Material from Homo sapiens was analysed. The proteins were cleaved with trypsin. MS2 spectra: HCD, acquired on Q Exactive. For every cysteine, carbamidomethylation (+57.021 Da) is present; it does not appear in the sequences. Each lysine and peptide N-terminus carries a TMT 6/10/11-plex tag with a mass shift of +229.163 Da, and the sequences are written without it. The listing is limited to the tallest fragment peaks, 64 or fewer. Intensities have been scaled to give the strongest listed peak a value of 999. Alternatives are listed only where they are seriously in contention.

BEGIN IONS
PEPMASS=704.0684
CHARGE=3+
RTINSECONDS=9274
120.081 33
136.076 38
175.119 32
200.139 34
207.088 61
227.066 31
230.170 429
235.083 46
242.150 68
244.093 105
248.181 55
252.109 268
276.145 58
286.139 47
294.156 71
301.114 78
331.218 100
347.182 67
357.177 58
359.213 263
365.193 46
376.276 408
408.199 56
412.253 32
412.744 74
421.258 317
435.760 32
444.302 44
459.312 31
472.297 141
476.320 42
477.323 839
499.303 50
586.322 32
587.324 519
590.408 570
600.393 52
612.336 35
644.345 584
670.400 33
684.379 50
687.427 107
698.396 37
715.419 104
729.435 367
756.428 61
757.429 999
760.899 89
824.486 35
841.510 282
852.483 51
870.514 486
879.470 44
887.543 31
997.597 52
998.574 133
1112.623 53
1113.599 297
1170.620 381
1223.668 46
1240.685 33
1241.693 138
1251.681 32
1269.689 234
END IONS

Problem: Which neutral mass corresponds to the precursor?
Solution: The value is 2109.183 Da, the product of (m/z − 1.00728) and 3.

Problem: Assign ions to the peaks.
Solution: b5 757.429, y2 477.323, b4 644.345, y3 590.408, b3 587.324, b6 870.514, whole tag 230.170, y1 376.276, b9 1170.620, a5 729.435, y5^2+ 421.258, b8 1113.599, y5 841.510, int(HN) 252.109, b1 359.213, b10 1269.689, b2 472.297, a10 1241.693, b7 998.574, y4-NH3 687.427, int(QD) 244.093, a1 331.218, b12^2+ 760.899, int(QDG) 301.114, y5-NH3^2+ 412.744, int(GVH) 294.156, int(IQ) 242.150, int(IQD) 357.177, int(GVHN) 408.199, y8 1112.623, y7 997.597, y7^2+ 499.303, int(LDG) 286.139, int(HNI) 365.193, y9-NH3 1223.668, a2 444.302, precursor-NH3^3+ 698.396, y9-NH3^2+ 612.336, y5-NH3 824.486, y9 1240.685, b10-H2O 1251.681, y5-H2O^2+ 412.253, y2-H2O 459.312

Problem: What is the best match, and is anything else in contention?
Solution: ELDGIIQDGVHNITK
Estimated probability: 0.99

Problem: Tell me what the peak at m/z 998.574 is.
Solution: m/z: 998.574 | Ion: b7 | Description: the first 7 residues (ELDGIIQ), charge 1+

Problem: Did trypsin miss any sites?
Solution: None.